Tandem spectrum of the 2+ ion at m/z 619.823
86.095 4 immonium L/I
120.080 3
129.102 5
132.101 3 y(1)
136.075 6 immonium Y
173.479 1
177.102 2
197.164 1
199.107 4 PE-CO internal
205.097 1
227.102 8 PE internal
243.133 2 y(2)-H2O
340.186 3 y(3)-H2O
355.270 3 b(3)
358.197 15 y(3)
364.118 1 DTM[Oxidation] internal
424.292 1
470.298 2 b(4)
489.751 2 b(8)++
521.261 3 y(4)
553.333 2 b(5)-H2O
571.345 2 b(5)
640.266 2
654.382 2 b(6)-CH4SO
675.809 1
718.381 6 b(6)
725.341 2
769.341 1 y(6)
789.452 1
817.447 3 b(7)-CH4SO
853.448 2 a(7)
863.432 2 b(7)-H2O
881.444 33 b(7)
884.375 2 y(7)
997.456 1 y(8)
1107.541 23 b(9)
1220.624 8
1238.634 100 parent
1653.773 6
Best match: KILDTM[Oxidation]YPEL
How sure: 0.99
Not ruled out: -
Formula: C56H91N11O18S
Share of listed intensity explained: 87%
Bond coverage: 8 of 9
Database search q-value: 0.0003
Source protein: Little elongation complex subunit 1 (ICE1, Q9Y2F5)
Residues: 1750-1759
Protein's organism: Homo sapiens
Neutral mass: 1237.631 Da
Residues whose order the peaks leave open: K1-I2

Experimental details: Organism of origin: Homo sapiens. Sample details: run type: fraction series; strain: SK-N-MC expressing HLA-A*02:01; material: cells; health: Ewing sarcoma; treatment: untreated; extract: HLA class I peptides (bb7.2 immunoprecipitation); fraction: 6. Protease: none. Mass spectrometer: Orbitrap Fusion.